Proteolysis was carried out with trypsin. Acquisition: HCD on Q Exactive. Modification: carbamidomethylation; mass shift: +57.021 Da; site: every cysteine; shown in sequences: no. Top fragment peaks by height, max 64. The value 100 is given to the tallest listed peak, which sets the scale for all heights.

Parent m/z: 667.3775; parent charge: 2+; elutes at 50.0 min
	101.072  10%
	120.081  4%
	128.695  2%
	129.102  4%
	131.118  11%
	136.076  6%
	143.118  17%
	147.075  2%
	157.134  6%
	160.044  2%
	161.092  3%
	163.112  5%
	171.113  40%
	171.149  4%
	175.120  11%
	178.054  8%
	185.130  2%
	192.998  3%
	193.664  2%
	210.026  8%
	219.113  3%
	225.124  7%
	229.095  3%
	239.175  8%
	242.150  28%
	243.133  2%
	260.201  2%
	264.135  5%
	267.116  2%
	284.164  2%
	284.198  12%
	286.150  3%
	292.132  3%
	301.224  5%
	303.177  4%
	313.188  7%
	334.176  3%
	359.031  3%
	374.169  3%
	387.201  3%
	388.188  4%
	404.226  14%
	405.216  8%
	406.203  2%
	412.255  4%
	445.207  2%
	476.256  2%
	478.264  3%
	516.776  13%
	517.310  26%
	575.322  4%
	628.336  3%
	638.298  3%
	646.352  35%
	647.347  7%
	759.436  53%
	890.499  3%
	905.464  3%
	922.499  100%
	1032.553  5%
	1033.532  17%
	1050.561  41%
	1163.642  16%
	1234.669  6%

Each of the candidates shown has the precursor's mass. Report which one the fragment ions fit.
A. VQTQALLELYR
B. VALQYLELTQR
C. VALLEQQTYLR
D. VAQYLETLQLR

VALQYLELTQR, labeled B. Tally of matched b and y ions: 2 for A, 14 for B, 6 for C and 6 for D.

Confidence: 0.99
Peak assignments: y1+ = 175.12, y2+ = 303.18, y3+ = 404.23, y4+ = 517.31, y5+ = 646.35, y6+ = 759.44, y7+ = 922.50, y8+ = 1050.56, y9+ = 1163.64, y10+ = 1234.67, b2+ = 171.11, b3+ = 284.20, b4+ = 412.26, b5+ = 575.32, y2-NH3+ = 286.15, y3-NH3+ = 387.20, y5-H2O+ = 628.34, y7-NH3+ = 905.46, y8-H2O+ = 1032.55, y8-NH3+ = 1033.53, y8-H2O++ = 516.78, a2+ = 143.12, internal AL-CO = 157.13, internal AL = 185.13, internal LE-H2O = 225.12, internal LQ = 242.15, internal LE = 243.13, internal ALQ = 313.19, internal LQY = 405.22, immonium Q = 101.07, immonium Y = 136.08